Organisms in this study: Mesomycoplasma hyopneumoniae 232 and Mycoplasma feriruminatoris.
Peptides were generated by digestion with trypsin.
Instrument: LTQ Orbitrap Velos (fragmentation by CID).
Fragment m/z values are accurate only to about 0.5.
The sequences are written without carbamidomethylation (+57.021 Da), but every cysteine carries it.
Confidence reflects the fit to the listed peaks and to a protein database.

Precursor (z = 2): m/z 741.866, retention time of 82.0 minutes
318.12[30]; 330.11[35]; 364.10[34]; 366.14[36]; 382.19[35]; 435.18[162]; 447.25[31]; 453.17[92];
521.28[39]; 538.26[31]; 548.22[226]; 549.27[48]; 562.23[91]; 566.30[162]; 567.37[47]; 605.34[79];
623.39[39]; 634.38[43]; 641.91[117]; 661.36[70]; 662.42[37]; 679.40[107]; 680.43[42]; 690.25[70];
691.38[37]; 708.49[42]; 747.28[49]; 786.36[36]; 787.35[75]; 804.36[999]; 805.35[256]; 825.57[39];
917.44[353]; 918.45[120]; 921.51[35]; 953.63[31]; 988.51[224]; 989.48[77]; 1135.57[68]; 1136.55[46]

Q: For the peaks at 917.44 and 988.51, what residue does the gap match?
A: gap=71.07; residue=alanine (A); residue mass=71.04

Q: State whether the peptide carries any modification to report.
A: None to report.

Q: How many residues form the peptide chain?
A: Residues: 14.

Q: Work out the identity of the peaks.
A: y3 +NGK at 318.12; y4 +E at 447.25; y5 +D at 562.23; y6 +Q at 690.25; y7 +G at 747.28; y8 +G at 804.36; y9 +L at 917.44; y10 +A at 988.51; y11 +F at 1135.57; y12²⁺ +F at 641.91; b5 at 566.30; b6 +L at 679.40; b9 +GGQ at 921.51; y8-H2O at 786.36; y8-NH3 at 787.35; b3-H2O at 330.11; b5-H2O at 548.22; b6-H2O at 661.36; a5 at 538.26; a7 at 708.49; b5 M+1 at 567.37; b6-H2O M+1 at 662.42; b6 M+1 at 680.43; y6 M+1 at 691.38; y8 M+1 at 805.35; y9 M+1 at 918.45; y10 M+1 at 989.48; y11 M+1 at 1136.55

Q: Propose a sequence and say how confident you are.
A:
1) ISFFALGGQDENGK | very high, 99%